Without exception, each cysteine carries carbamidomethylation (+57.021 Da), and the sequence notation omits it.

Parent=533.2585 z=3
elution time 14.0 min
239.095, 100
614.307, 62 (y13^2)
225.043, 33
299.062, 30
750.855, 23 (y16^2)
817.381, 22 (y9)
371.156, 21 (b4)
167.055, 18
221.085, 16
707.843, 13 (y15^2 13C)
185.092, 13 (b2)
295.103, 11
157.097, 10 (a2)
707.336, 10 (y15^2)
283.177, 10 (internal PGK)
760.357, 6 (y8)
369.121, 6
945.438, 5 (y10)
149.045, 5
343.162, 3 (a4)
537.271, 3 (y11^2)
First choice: PSGEPGKQGPSGASGER
ID confidence: strong
Lower-ranked matches: none
Calculated mass: 1596.7492 Da
Bond coverage: 7 of 16

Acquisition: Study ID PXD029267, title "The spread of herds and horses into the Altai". Recorded for this sample: organism: Homo sapiens; material: dental calculus (ancient). Digestion of the proteins employed trypsin. Instrument of acquisition: Q Exactive HF.